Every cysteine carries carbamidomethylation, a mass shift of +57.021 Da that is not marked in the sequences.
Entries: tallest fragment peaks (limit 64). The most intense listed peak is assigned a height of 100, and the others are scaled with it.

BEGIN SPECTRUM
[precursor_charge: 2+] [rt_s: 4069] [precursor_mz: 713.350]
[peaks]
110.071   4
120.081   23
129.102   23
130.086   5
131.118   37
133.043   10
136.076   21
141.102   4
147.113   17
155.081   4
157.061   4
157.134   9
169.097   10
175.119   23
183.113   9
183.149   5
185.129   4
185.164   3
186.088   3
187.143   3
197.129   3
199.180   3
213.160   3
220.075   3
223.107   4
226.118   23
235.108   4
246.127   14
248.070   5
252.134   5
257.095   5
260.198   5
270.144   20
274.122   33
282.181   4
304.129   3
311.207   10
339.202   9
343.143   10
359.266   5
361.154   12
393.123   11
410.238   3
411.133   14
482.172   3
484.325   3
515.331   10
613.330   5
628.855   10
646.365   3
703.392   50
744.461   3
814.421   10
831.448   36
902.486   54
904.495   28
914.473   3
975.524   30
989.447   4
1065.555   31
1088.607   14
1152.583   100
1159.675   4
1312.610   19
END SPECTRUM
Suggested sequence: ICSYAQGMNLIR
Confidence: 50%
Could also be: ICSYAQGMNLLR (prob. 50%)
Mass alone cannot separate the I and L versions.
Fragment annotation (best match): 175.12 [y1]; 515.33 [y4]; 646.37 [y5]; 703.39 [y6]; 831.45 [y7]; 902.49 [y8]; 1065.56 [y9]; 1152.58 [y10]; 1312.61 [y11]; 274.12 [b2]; 361.15 [b3]; 814.42 [y7-NH3]; 343.14 [b3-H2O]; 246.13 [a2]; 186.09 [internal QG]; 220.08 [internal CS-CO]; 235.11 [internal YA]; 248.07 [internal CS]; 393.12 [internal CSY-H2O]; 411.13 [internal CSY]; 482.17 [internal CSYA]; 133.04 [C(cam) immonium]; 136.08 [Y immonium]
Likely co-fragmented peptide: IGPALACGNTIVLK [z=2] - 147.11 [y1]; 260.20 [y2]; 339.20 [b4]; 359.27 [y3]; 744.46 [y7]; 904.50 [y8]; 975.52 [y9]; 1088.61 [y10]

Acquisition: The analysed material came from Solanum lycopersicum. Peptides were generated by digestion with trypsin. Instrument = Q Exactive.